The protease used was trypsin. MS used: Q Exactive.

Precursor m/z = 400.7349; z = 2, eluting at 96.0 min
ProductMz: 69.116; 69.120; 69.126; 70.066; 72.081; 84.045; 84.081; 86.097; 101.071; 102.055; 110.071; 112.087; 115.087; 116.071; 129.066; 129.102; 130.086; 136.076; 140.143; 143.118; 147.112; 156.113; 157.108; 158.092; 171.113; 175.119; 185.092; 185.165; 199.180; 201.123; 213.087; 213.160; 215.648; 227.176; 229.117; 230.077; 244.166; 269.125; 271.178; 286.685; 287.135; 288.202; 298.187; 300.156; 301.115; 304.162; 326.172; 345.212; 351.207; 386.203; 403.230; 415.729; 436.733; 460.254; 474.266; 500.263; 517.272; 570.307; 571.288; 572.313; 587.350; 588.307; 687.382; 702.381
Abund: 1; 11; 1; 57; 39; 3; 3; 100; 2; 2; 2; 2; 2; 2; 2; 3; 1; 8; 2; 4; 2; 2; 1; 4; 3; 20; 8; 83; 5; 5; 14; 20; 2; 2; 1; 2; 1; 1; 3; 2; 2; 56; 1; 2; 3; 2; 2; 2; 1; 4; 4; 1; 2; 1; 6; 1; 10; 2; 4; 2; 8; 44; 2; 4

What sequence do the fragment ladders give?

The precursor ion at m/z 400.7349 carries charge 2+, so its neutral mass is 799.455 Da.

In the y series, reading runs from the C-terminus and begins at water plus a proton (19.018):
y1 175.119: +156.101 = R
y2 288.202: +113.083 = L/I
y3 403.230: +115.028 = D
y4 460.254: +57.024 = G
y5 517.272: +57.018 = G
y6 588.307: +71.035 = A
y7 687.382: +99.075 = V
Delta (MH+ - last y): 113.08 = L/I

Answer: the peptide is LVAGGDLR, with calculated mass 799.455 Da. The mass differences alone cannot distinguish L from I.

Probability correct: 99%
Peak identities: imm(V) = 72.081, imm(L/I) = 86.097, int(AG-CO) = 101.071, imm(R-NH3) = 112.087, int(AG) = 129.066, int(VA-CO) = 143.118, y1-H2O = 157.108, y1-NH3 = 158.092, int(VA) = 171.113, y1 = 175.119, a2 = 185.165, int(DL-CO) = 201.123, b2 = 213.160, int(DL) = 229.117, int(GGD) = 230.077, y2-NH3 = 271.178, y2 = 288.202, int(AGGD) = 301.115, y3-NH3 = 386.203, y3 = 403.230, y4 = 460.254, y5 = 517.272, y6-NH3 = 571.288, y6 = 588.307, y7 = 687.382